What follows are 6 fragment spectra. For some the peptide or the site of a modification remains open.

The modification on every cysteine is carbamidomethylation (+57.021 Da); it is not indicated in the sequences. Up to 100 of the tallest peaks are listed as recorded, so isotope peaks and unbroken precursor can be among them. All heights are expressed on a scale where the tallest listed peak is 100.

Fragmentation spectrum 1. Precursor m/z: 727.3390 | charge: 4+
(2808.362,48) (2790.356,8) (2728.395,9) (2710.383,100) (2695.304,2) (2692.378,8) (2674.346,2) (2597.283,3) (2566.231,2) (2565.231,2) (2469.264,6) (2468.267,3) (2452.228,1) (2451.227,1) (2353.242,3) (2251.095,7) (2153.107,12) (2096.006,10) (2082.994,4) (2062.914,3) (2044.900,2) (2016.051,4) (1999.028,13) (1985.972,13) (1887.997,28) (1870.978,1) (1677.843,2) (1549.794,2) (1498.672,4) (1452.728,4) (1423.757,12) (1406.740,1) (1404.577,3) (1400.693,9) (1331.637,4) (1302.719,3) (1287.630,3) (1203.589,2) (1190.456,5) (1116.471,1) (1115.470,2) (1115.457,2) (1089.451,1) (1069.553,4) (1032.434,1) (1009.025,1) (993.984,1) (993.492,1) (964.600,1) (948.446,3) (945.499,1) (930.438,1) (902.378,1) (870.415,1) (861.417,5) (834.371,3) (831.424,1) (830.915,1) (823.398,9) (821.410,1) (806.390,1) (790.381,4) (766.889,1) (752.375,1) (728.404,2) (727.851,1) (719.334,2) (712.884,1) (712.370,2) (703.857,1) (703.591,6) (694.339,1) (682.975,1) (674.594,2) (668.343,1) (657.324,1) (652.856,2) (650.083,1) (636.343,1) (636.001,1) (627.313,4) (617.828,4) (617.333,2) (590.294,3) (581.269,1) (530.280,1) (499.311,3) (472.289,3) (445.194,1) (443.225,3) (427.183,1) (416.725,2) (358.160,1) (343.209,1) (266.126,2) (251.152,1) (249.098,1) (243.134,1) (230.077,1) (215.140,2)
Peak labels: 343.21 y3, 499.31 y4, 416.73 y7++, 243.13 b2, 358.16 b3, 445.19 b4, 823.40 b7, 870.42 b15++, 1069.55 y10-H3PO4, 1423.76 y13-H3PO4, 712.37 y13-H3PO4++, 752.38 y13-H2O++, 1985.97 y18-H3PO4, 993.49 y18-H3PO4++, 2251.10 y20-H3PO4, 2451.23 y22-H3PO4, 2695.30 y24-H3PO4, 427.18 b4-H2O, 1287.63 b12-H3PO4, 821.41 b15-H3PO4++, 861.42 b15-H2O++, 215.14 a2, 2452.23 y22-H3PO4 isotope
Possible identities:
1) LEDSLHQPLQGS(ph)PTRPAS(ph)AFDRPAR, 60%
2) LEDSLHQPLQGS(ph)PT(ph)RPASAFDRPAR, 25%
Localization is not certain.

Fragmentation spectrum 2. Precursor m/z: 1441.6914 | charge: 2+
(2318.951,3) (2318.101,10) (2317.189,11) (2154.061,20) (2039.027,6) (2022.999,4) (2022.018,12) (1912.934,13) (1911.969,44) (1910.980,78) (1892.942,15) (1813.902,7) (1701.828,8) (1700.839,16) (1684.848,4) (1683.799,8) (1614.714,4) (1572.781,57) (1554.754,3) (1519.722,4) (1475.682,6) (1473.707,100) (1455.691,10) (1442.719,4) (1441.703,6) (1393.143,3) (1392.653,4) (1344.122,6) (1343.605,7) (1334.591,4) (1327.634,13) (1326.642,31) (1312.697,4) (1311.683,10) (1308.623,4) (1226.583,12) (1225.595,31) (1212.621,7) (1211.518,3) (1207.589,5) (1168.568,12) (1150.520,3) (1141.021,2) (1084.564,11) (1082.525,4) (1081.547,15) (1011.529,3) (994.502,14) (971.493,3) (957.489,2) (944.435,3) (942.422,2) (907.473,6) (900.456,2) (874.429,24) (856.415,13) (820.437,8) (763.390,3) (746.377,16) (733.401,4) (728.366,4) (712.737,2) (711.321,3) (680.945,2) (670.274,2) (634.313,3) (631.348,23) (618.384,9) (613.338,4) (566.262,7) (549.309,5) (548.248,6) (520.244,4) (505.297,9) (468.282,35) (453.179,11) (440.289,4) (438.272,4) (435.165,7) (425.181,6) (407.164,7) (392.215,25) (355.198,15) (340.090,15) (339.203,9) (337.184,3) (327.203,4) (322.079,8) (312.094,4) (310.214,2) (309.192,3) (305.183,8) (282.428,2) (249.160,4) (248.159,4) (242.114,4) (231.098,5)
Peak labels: 248.16 y2, 305.18 y3, 392.22 y4, 505.30 y5, 618.38 y6, 733.40 y7, 820.44 y8, 907.47 y9, 994.50 y10, 1081.55 y11, 1168.57 y12, 1225.60 y13, 1326.64 y14, 1473.71 y15, 1572.78 y16, 1700.84 y17, 1813.90 y18, 1910.98 y19, 2039.03 y20, 2154.06 y21, 340.09 b3, 453.18 b4, 566.26 b5, 1207.59 y13-H2O, 1308.62 y14-H2O, 1455.69 y15-H2O, 728.37 y15-H2O++, 1554.75 y16-H2O, 1683.80 y17-NH3, 1892.94 y19-H2O, 2022.02 y20-NH3, 242.11 b3-H3PO4, 322.08 b3-H2O, 355.20 b4-H3PO4, 435.17 b4-H2O, 468.28 b5-H3PO4, 548.25 b5-H2O, 631.35 b6-H3PO4, 711.32 b6-H2O, 746.38 b7-H3PO4, 874.43 b8-H3PO4, 971.49 b9-H3PO4, 1084.56 b10-H3PO4, 1212.62 b11-H3PO4, 1311.68 b12-H3PO4, 1392.65 b12-NH3, 312.09 a3, 425.18 a4, 339.20 int(QPL), 438.27 int(PLQV), 520.24 int(LYDQ), 1312.70 b12-H3PO4 isotope, 1327.63 y14 isotope, 1701.83 y17 isotope, 1911.97 y19 isotope
Possible identities:
1) S(ph)ATLLYDQPLQVFTGSSSSSDLISGTK, 65%
2) SAT(ph)LLYDQPLQVFTGSSSSSDLISGTK, 35%
Localization is not certain.

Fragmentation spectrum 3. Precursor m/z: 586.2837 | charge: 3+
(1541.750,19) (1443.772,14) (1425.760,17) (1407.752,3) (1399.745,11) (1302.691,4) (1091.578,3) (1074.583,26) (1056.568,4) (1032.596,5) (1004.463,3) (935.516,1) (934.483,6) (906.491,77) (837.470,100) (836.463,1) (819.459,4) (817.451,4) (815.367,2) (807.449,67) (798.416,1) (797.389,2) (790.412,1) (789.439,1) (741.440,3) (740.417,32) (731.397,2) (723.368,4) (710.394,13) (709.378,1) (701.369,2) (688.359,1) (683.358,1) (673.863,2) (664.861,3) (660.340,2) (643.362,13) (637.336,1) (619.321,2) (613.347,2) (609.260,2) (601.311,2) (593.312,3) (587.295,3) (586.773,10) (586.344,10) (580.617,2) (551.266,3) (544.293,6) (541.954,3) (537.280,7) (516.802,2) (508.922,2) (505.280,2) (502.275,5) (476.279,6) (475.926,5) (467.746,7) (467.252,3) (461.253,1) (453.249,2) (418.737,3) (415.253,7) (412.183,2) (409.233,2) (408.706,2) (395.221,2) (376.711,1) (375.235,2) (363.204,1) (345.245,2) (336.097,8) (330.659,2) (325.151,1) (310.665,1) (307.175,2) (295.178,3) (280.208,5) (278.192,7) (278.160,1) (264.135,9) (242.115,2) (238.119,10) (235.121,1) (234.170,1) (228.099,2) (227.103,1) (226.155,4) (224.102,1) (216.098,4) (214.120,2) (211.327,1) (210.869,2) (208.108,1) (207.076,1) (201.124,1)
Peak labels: 375.24 y3, 476.28 y4, 613.35 y5, 307.18 y5++, 710.39 y6, 807.45 y7, 1032.60 y9, 516.80 y9++, 1541.75 y14, 216.10 b2, 789.44 y7-H2O, 395.22 y7-H2O++, 673.86 y13-H3PO4++, 1443.77 y14-H3PO4, 224.10 int(SPG-H2O), 242.12 int(SPG)
Possible identities:
1) QSPGSTS(ph)PKPPHTLSR, 45%
2) QSPGS(ph)TSPKPPHTLSR, 35%
3) QSPGST(ph)SPKPPHTLSR, 10%
Localization is not certain.

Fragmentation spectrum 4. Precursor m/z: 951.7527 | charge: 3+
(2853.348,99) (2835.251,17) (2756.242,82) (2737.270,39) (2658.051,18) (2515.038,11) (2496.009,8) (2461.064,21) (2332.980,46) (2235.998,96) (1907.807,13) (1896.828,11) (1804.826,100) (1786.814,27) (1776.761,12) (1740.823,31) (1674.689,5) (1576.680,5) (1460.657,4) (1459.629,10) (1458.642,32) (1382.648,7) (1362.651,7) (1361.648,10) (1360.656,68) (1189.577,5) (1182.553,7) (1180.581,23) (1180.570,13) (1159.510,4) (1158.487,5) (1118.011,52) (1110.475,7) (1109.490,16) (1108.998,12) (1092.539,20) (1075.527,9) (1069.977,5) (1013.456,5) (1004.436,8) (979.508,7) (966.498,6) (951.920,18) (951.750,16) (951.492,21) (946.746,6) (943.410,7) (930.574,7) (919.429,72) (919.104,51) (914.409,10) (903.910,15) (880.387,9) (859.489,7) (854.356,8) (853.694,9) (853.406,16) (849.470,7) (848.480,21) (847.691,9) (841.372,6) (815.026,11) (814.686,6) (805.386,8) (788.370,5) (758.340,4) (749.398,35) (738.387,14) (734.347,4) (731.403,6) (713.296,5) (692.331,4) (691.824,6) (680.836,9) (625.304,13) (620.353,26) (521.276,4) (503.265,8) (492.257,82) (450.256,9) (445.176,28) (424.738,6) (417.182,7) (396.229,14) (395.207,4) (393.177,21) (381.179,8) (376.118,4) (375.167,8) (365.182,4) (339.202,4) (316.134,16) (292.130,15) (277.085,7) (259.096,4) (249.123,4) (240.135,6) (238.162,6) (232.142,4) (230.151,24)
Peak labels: 232.14 y2, 395.21 y3, 492.26 y4, 620.35 y5, 749.40 y6, 848.48 y7, 424.74 y7++, 979.51 y8, 1180.58 y10, 1382.65 y12, 691.82 y12++, 2332.98 y20, 2461.06 y21, 292.13 b3, 393.18 b4, 521.28 b5, 731.40 b7, 1075.53 b10, 1189.58 b11, 1896.83 y17-H3PO4, 1118.01 y20-H3PO4++, 1158.49 y20-NH3++, 375.17 b4-H2O, 503.27 b5-H2O, 1460.66 b14-H3PO4, 1776.76 b17-H3PO4, 1907.81 b18-H3PO4, 365.18 a4, 919.10 precursor-H3PO4+++, 951.75 precursor+++, 339.20 int(PIQ), 692.33 y12++ isotope
Possible identities:
1) SGFTKPIQSENS(ph)DSDSNMVEKPYGR, 85%
2) SGFTKPIQS(ph)ENSDSDSNMVEKPYGR, 15%
Localization is not certain.

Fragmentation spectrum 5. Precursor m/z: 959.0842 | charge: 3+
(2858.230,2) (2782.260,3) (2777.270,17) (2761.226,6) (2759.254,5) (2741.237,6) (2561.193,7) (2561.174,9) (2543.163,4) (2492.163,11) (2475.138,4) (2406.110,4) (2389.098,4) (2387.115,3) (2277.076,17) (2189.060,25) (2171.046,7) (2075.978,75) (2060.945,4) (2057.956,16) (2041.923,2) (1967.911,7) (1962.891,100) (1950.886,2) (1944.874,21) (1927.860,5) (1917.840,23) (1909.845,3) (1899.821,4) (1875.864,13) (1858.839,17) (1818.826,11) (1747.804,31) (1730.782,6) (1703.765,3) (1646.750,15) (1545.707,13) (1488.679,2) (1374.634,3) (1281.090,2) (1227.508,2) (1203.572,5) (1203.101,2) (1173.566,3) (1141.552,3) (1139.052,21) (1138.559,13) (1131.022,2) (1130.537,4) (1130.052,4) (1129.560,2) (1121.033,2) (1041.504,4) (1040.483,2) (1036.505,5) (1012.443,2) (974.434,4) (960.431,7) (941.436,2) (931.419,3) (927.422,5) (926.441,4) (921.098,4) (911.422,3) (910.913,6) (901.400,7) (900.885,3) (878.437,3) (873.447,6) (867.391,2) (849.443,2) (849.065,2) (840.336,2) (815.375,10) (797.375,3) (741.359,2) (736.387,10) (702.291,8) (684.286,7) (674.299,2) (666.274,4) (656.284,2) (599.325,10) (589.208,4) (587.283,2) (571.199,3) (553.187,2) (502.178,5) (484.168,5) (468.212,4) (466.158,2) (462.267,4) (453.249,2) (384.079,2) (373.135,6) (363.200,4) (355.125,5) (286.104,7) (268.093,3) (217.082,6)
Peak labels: 363.20 y3, 462.27 y4, 599.33 y5, 736.39 y6, 873.45 y7, 1036.51 y8, 1173.57 y9, 587.28 y9++, 1374.63 y11, 1488.68 y12, 1545.71 y13, 1646.75 y14, 1747.80 y15, 1875.86 y16, 1962.89 y17, 2075.98 y18, 2189.06 y19, 1138.56 y20++, 2492.16 y22, 217.08 b2, 384.08 b3, 1730.78 y15-NH3, 1858.84 y16-NH3, 1944.87 y17-H2O, 2057.96 y18-H2O, 2171.05 y19-H2O, 1129.56 y20-H2O++, 2387.12 y21-H2O, 2475.14 y22-NH3, 2561.19 y23-H3PO4, 1281.09 y23-H3PO4++, 286.10 b3-H3PO4, 373.14 b4-H3PO4, 502.18 b5-H3PO4, 589.21 b6-H3PO4, 702.29 b7-H3PO4, 815.38 b8-H3PO4, 1130.05 y20-H2O++ isotope, 1139.05 y20++ isotope
Possible identities:
1) SES(ph)SESLLSQTTGNSNHYHHHVTSR, 95%

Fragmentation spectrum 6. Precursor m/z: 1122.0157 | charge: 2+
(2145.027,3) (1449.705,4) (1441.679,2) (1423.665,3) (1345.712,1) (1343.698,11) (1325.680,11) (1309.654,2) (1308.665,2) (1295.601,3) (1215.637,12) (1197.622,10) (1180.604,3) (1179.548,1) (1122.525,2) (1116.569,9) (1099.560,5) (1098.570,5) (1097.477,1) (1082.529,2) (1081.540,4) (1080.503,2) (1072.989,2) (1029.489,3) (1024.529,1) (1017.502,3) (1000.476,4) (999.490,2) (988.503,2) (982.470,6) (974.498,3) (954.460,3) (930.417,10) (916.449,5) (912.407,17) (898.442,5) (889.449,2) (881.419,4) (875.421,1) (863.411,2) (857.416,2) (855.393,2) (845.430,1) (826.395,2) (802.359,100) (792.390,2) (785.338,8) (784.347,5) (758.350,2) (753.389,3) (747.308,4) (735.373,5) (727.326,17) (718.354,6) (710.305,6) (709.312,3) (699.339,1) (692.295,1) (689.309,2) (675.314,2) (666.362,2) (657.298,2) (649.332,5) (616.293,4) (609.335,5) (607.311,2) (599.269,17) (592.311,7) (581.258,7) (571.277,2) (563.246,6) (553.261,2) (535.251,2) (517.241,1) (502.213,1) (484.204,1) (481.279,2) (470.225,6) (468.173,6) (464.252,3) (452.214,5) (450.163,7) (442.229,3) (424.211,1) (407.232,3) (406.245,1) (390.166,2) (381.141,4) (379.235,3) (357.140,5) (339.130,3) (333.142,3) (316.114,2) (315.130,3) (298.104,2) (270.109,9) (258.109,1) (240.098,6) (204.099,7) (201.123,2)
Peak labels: 204.10 y2, 333.14 y3, 802.36 y8, 930.42 y9, 1029.49 y10, 1441.68 b13, 315.13 y3-H2O, 316.11 y3-NH3, 784.35 y8-H2O, 785.34 y8-NH3, 912.41 y9-H2O, 481.28 b5-H3PO4, 609.34 b6-H3PO4, 689.31 b6-H2O, 666.36 b7-H3PO4, 747.31 b7-NH3, 753.39 b8-H3PO4, 916.45 b9-H3PO4, 1017.50 b10-H3PO4, 1097.48 b10-H2O, 1116.57 b11-H3PO4, 1215.64 b12-H3PO4, 1295.60 b12-H2O, 1343.70 b13-H3PO4, 1423.67 b13-H2O, 201.12 int(TV), 240.10 int(EQ-H2O), 258.11 int(EQ), 270.11 int(PGD), 357.14 int(PGDS), 470.23 int(PGDSL), 599.27 int(PGDSLE)
Possible identities:
1) QLS(ph)LGQGSYTVVQPGDSLEQG, 95%

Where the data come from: Species sampled: Homo sapiens. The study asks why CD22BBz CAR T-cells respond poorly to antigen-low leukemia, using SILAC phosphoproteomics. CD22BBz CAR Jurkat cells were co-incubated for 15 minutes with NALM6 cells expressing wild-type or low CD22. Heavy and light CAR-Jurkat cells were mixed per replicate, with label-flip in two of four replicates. Digestion: trypsin. Spectra from Q Exactive HF-X. These are deconvoluted peaks, so an ion of higher charge, the precursor included, can appear at its 1+ m/z.